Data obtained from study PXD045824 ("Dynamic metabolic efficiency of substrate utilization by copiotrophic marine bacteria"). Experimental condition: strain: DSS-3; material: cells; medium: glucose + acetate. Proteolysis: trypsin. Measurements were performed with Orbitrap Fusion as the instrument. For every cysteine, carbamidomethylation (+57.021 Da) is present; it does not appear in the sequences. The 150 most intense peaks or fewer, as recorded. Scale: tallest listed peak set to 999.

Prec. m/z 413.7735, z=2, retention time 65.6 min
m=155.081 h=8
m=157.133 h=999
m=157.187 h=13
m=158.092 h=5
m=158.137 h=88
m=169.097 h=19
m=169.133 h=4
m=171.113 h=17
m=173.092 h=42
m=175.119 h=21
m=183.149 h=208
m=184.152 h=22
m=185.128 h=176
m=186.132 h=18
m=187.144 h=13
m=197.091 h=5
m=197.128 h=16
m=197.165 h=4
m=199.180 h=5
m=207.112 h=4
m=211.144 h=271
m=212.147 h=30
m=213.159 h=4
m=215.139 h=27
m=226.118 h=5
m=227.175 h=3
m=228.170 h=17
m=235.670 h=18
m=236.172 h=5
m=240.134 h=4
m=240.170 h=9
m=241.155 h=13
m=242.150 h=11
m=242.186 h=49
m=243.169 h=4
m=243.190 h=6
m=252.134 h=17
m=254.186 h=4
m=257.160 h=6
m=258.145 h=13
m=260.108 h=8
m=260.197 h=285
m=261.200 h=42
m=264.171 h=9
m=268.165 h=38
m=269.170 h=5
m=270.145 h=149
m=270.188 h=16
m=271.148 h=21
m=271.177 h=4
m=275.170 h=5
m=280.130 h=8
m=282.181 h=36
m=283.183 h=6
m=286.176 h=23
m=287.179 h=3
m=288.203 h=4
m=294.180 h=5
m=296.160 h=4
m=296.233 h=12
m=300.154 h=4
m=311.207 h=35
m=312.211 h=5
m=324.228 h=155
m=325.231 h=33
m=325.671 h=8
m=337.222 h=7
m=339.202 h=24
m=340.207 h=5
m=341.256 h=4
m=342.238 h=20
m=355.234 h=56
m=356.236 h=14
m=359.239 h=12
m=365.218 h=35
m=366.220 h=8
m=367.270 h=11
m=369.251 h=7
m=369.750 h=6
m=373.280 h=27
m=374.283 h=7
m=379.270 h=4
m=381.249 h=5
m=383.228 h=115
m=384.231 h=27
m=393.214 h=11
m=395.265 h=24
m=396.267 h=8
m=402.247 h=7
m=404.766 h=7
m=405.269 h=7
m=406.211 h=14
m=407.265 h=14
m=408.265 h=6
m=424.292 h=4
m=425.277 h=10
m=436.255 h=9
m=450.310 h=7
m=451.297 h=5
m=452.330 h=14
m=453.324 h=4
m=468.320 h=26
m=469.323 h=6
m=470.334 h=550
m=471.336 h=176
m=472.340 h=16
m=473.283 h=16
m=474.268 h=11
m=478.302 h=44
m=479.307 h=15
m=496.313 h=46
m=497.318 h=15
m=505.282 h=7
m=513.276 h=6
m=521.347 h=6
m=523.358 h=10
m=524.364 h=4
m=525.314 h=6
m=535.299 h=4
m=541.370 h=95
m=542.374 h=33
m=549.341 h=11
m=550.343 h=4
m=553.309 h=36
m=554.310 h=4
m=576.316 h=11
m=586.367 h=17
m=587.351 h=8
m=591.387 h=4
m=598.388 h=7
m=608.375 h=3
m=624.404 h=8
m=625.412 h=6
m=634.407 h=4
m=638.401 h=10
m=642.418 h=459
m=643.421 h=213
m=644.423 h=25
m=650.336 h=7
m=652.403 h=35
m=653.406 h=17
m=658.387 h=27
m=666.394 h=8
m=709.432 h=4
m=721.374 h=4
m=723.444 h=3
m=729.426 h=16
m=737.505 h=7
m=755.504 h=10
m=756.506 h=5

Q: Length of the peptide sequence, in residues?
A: 8 amino acid residues.

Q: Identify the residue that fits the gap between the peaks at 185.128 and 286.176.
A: It works out to 101.048, which fits threonine (T) (residue mass 101.048).

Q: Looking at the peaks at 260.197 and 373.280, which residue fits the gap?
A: The separation is 113.083, consistent with leucine or isoleucine (L/I) at residue mass 113.084.

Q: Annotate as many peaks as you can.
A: 260.197 [y2+], 373.280 [y3+], 470.334 [y4+], 235.670 [y4++], 541.370 [y5+], 642.418 [y6+], 755.504 [y7+], 185.128 [b2+], 286.176 [b3+], 242.186 [y2-H2O+], 243.169 [y2-NH3+], 624.404 [y6-H2O+], 369.251 [y7-H2O++], 268.165 [b3-H2O+], 339.202 [b4-H2O+], 436.255 [b5-H2O+], 549.341 [b6-H2O+], 157.133 [a2+], 404.766 [precursor-H2O++], 155.081 [internal TA-H2O], 169.097 [internal AP], 173.092 [internal TA], 183.149 [internal PI-CO], 187.144 [internal IT-CO], 197.128 [internal IT-H2O], 199.180 [internal IL-CO], 211.144 [internal PI], 215.139 [internal IT], 227.175 [internal IL], 252.134 [internal TAP-H2O], 270.145 [internal TAP], 282.181 [internal API], 324.228 [internal PIL], 383.228 [internal ITAP], 395.265 [internal APIL], 158.137 [a2+ isotope], 184.152 [internal PI-CO isotope], 186.132 [b2+ isotope], 212.147 [internal PI isotope], 236.172 [y4++ isotope], 243.190 [y2-H2O+ isotope], 261.200 [y2+ isotope], 269.170 [b3-H2O+ isotope], 271.148 [internal TAP isotope], 283.183 [internal API isotope], 287.179 [b3+ isotope], 325.231 [internal PIL isotope], 340.207 [b4-H2O+ isotope], 369.750 [y7-H2O++ isotope], 374.283 [y3+ isotope], 384.231 [internal ITAP isotope], 396.267 [internal APIL isotope], 405.269 [precursor-H2O++ isotope], 471.336 [y4+ isotope], 472.340 [y4+ 2nd isotope], 542.374 [y5+ isotope], 550.343 [b6-H2O+ isotope], 625.412 [y6-H2O+ isotope], 643.421 [y6+ isotope], 644.423 [y6+ 2nd isotope], 756.506 [y7+ isotope]

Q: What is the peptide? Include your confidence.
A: AITAPILK, almost certain, 99%

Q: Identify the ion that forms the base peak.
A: The peak at m/z 157.133 comes from a2+, that is, the first 2 residues (AI), charge 1+, minus CO.

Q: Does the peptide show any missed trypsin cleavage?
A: No.

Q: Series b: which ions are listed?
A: b2 and b3.

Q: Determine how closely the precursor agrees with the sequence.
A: Since the calculated m/z is 413.7735, the error works out to +0.1 ppm.